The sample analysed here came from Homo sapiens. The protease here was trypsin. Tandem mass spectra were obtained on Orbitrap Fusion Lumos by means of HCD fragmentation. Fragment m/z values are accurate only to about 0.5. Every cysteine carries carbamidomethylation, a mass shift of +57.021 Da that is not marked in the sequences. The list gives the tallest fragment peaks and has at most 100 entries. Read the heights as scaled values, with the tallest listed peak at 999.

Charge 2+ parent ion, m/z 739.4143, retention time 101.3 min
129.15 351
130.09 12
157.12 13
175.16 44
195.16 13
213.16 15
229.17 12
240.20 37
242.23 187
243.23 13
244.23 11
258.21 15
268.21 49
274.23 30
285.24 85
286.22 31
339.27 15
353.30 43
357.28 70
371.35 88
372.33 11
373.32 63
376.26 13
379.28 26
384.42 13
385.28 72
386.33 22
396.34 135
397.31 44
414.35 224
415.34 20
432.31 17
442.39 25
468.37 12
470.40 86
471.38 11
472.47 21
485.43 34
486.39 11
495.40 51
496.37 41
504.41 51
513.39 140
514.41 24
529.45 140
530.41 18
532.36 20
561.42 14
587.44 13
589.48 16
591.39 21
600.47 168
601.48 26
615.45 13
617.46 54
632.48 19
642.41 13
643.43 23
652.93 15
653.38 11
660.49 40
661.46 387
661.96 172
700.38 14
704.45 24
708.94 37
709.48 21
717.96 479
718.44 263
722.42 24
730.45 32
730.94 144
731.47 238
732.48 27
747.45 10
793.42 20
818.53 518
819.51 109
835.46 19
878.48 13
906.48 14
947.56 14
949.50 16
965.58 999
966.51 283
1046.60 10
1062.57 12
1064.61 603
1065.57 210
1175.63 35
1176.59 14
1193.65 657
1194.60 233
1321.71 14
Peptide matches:
1) [+43.0058]-LKEVFSMAGVVVR (80%)
Measured neutral mass: 1476.814 Da
Peak identities: y9 = 965.58; y11 = 1193.65; y10 = 1064.61; y8 = 818.53; y12^2+ = 661.46; a1 = 129.15; y9 M+1 = 966.51; y7 = 731.47; y11 M+1 = 1194.60; b3 = 414.35; y10 M+1 = 1065.57; y6 = 600.47; y5 = 529.45; b4 = 513.39; b3-H2O = 396.34; y8 M+1 = 819.51; b2 = 285.24; y3 = 373.32; b4-H2O = 495.40; b2-NH3 = 268.21; y1 = 175.16; b5 = 660.49; y11-H2O = 1175.63; a4 = 485.43; y2 = 274.23; y7 M+1 = 732.48; y6 M+1 = 601.48; b4 M+1 = 514.41; b5-NH3 = 643.43; y4 = 472.47; b3 M+1 = 415.34; y5 M+1 = 530.41; y11-H2O M+1 = 1176.59